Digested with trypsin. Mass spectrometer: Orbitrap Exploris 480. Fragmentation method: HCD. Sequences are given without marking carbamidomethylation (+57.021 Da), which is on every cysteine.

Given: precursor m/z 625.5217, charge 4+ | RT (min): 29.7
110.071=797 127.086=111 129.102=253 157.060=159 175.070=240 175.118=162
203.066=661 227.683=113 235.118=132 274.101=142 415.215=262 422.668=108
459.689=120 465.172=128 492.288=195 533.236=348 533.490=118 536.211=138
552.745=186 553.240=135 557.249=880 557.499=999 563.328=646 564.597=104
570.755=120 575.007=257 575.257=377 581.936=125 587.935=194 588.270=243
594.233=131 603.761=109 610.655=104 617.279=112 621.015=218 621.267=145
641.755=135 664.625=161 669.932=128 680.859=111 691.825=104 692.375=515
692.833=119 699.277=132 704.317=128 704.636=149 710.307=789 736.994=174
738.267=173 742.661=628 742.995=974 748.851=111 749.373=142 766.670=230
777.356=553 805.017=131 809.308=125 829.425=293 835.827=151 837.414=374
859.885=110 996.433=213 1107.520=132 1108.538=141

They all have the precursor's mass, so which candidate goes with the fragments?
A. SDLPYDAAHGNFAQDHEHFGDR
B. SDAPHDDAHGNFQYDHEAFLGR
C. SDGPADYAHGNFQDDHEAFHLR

B

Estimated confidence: 99%
Fragment ions: 110.071: imm H; 175.070: a_2; 175.118: y_1; 203.066: b_2; 235.118: int(PH); 274.101: b_3; 415.215: y_7^2+; 465.172: int(PHDD); 492.288: y_4; 536.211: int(PHDDA); 553.240: int(NFQY); 557.249: y_19^4+; 557.499: y_19^4+ isotope; 563.328: y_5; 575.007: y_20^4+; 575.257: y_20^4+ isotope; 587.935: y_15^3+; 588.270: y_15^3+ isotope; 603.761: y_21^4+; 621.015: precursor-18^4+; 621.267: precursor-17^4+; 664.625: y_17^3+; 669.932: b_18^3+; 691.825: y_11^2+; 692.375: y_6; 710.307: y_18^3+; 738.267: b_7; 742.661: y_19^3+; 742.995: y_19^3+ isotope; 748.851: y_12^2+; 777.356: y_13^2+; 809.308: b_8; 829.425: y_7; 835.827: b_15^2+; 996.433: y_17^2+; 1107.520: y_9